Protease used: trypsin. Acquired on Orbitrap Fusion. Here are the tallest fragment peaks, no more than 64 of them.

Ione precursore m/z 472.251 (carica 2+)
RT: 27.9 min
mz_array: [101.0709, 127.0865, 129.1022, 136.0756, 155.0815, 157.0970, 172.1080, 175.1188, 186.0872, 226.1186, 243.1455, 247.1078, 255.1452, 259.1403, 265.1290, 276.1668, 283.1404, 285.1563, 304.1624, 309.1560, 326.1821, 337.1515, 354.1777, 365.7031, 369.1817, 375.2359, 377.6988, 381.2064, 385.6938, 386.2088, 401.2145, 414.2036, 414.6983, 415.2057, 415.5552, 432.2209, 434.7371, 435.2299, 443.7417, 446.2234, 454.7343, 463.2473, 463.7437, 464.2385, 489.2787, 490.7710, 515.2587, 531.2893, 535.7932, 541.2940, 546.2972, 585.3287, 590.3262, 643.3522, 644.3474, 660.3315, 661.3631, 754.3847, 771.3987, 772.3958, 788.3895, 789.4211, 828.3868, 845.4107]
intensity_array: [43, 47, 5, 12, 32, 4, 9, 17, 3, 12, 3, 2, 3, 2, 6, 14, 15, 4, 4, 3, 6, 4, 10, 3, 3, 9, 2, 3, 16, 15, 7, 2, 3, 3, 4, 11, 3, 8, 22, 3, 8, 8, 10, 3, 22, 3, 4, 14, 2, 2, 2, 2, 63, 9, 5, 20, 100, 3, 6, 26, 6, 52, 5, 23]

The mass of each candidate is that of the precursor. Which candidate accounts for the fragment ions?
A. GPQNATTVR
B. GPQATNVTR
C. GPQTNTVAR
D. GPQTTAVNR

B = GPQATNVTR. How many b and y ions match? 7 for A, 11 for B, 6 for C and 6 for D.

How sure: near certain, 99%
Fragment annotation: imm(Q) (101.0709), a2 (127.0865), b2 (155.0815), y1 (175.1188), int(PQ) (226.1186), a3 (255.1452), y2-NH3 (259.1403), b3-H2O (265.1290), y2 (276.1668), b3 (283.1404), a4 (326.1821), b4-NH3 (337.1515), b4 (354.1777), y3 (375.2359), y7-H2O++ (386.2088), y8-H2O++ (434.7371), y8-NH3++ (435.2299), y8++ (443.7417), parent-H2O++ (463.2473), parent-NH3++ (463.7437), y4 (489.2787), y5 (590.3262), y6-H2O (643.3522), y6 (661.3631), y7-NH3 (772.3958), y7 (789.4211)
Probable co-eluting peptide: VGQEVQER [z=2] - b2 (157.0970), b3 (285.1563), y2 (304.1624), y3 (432.2209), y4 (531.2893), y5 (660.3315), y6 (788.3895), y7 (845.4107)